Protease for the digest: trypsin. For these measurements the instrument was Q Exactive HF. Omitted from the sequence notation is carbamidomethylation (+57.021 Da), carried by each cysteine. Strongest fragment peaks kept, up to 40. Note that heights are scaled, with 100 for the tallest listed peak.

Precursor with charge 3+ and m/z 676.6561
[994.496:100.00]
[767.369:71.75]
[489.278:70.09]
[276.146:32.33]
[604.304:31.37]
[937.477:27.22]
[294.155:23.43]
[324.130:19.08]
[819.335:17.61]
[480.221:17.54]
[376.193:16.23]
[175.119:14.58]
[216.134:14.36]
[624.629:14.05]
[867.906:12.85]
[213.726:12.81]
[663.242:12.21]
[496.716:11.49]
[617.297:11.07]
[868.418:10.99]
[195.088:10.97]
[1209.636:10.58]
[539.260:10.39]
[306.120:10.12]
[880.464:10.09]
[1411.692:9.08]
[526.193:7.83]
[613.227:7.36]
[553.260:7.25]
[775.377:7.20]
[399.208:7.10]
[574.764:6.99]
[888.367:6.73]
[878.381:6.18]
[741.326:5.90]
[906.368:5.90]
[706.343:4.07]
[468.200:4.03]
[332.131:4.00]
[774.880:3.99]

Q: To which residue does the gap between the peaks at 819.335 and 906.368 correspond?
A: Observed 87.033, residue mass 87.032, matched to serine (S).

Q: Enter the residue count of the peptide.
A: 19 residues.

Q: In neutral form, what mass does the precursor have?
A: That works out to 2026.946 Da: (m/z − 1.00728) × 3.

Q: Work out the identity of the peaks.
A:
ion	m/z
y1 +R	175.119
y3 +SN	376.193
y4 +I	489.278
y5 +D	604.304
y6 +Y	767.369
y7 +I	880.464
y8 +G	937.477
y9 +G	994.496
y11 +SK	1209.636
y13 +SD	1411.692
y13^2+	706.343
y14^2+ +H	774.880
y16^2+ +GE	867.906
y17^3+ +H	624.629
b3 +GVH	294.155
b5 +GE	480.221
b8 +HSD	819.335
b9 +S	906.368
b12^2+ +KGG	574.764
b3-H2O	276.146
b9-H2O	888.367
a9	878.381
int(HG)	195.088
int(SK)	216.134
int(HGE-H2O)	306.120
int(HGE)	324.130
y14^2+ 13C	775.377

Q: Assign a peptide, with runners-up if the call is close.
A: GVHGEHSDSKGGIYDISNR - high